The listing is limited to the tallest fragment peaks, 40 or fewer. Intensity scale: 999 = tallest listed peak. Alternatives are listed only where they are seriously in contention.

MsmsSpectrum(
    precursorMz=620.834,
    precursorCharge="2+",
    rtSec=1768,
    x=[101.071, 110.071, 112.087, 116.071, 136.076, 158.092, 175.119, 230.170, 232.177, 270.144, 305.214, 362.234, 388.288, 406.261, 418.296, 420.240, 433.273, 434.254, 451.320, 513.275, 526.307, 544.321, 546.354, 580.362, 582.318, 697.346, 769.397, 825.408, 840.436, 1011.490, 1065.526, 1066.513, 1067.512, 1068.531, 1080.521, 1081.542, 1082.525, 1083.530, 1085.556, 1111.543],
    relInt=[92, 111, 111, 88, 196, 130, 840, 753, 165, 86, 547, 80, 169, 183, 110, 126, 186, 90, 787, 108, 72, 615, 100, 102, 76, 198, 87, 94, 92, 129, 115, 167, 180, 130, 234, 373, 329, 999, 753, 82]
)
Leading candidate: (tmtpro)-YNDQQLR (prob. 0.95)
Molecular formula: C47[13C]7H86N14[15N]2O17 | Theoretical neutral mass: 1239.6532 Da | Explained intensity: 30% | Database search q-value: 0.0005
Interpreted peaks:
mz,ion
101.071,imm(Q)
112.087,imm(R-NH3)
136.076,imm(Y)
158.092,y1-NH3
175.119,y1
305.214,intact tag
526.307,y4-H2O
544.321,y4
582.318,b2
697.346,b3
825.408,b4

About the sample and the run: The sample originates from Arabidopsis thaliana. Conditions of this sample: material: seedlings; medium: MS solid medium. Protease: trypsin. The instrument in this experiment was Q Exactive HF; ions were fragmented by HCD.